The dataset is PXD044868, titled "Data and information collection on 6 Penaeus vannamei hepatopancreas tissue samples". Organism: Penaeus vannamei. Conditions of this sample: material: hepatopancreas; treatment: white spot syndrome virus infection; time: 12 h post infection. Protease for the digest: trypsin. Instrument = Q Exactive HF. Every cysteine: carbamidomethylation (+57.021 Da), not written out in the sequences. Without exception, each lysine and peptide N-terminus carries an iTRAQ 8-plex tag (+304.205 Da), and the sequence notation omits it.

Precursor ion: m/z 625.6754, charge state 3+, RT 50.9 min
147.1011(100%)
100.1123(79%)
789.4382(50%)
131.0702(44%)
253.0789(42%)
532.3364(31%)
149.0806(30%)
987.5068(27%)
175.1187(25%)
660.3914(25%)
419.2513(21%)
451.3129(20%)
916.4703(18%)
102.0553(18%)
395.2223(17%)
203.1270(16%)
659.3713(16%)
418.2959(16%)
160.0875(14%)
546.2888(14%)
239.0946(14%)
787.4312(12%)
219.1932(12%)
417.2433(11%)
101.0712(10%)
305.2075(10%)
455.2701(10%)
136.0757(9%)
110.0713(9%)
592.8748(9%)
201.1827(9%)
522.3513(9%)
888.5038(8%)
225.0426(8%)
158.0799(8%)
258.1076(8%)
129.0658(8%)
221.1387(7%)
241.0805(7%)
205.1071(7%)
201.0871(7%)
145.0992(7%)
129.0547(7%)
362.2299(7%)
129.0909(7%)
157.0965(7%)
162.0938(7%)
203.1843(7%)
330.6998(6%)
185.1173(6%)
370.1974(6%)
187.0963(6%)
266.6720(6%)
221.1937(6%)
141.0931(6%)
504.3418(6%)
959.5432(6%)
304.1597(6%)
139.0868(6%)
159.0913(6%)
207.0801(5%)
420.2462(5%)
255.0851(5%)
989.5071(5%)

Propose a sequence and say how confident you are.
{"GGLQEVAEQLELER": "99%"}

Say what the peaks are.
789.4382: b5+; 532.3364: b3+; 987.5068: y8+; 175.1187: y1+; 660.3914: b4+; 419.2513: b2+; 916.4703: y7+; 102.0553: imm(E); 659.3713: y5+; 546.2888: y4+; 787.4312: y6+; 417.2433: y3+; 101.0712: imm(Q); 888.5038: b6+; 362.2299: b1+; 504.3418: a3+; 959.5432: b7+; 304.1597: y2+

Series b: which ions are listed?
b1, b2, b3, b4, b5, b6 and b7.

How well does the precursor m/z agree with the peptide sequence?
Calculated m/z 625.6757 implies an error of -0.4 ppm.

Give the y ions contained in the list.
y1, y2, y3, y4, y5, y6, y7 and y8.

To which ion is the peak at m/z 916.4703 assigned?
The peak at m/z 916.4703 comes from y7+, that is, the last 7 residues (EQLELER), charge 1+.